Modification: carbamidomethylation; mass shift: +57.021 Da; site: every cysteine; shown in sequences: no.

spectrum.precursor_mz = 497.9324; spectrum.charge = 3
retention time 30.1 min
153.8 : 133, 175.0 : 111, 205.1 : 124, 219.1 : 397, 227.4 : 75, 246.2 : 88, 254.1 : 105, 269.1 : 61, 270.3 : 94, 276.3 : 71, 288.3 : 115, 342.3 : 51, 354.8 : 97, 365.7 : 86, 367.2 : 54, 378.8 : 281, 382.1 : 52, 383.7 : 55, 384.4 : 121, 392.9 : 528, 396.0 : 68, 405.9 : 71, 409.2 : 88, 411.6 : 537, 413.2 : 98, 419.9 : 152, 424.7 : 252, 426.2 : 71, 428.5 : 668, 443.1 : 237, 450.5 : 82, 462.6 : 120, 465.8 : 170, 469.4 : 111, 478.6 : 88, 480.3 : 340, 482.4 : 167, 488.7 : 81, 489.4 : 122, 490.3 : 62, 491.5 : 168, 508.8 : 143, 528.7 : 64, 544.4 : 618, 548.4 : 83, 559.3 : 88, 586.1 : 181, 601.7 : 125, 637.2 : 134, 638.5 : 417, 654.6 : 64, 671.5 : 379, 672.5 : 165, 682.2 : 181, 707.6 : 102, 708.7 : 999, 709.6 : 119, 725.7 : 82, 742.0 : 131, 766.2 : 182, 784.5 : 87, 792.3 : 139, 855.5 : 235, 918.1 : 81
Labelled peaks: y2 +EK (276.3), y6 (708.7), y6(2+) (354.8), y7(2+) +I (411.6), b2 +IR (270.3), b3 +N (384.4), b6 +DGD (671.5), b7 +I (784.5), b7(2+) (392.9), b8 +A (855.5), b8(2+) (428.5), b3-NH3 (367.2), b4-NH3 (482.4), b7-H2O(2+) (383.7), b6 13C (672.5), y6 13C (709.6)
Putative peptide: IRNDGDIAFLTEK
Reliability: 99%
Runners-up: none close
Matched intensity: 39%
Precursor neutral mass: 1490.775 Da
Residues the ladder does not order: I1-R2, D4-D6, F9-T11, E12-K13

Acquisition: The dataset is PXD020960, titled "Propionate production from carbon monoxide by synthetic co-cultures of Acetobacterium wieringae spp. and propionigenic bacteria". Organisms in this study: Acetobacterium wieringae and Anaerotignum neopropionicum DSM 3847. Conditions of this sample: strain: Acetobacterium wieringae strain JM + Anaerotignum neopropionicum DSM 3847; material: cell pellet; treatment: carbon monoxide with 20 mM acetate; medium: basal medium with 1 mM formate, 0.1 g/L yeast extract, 20 mM acetate, CO/N2/CO2 (50:30:20) headspace; time: day 15; extract: SDS lysate, in-gel trypsin digest; fraction: gel slice 2. Digested with trypsin. Instrument: LTQ Orbitrap, CID. Fragments were measured at unit resolution, so match them within 0.5 m/z.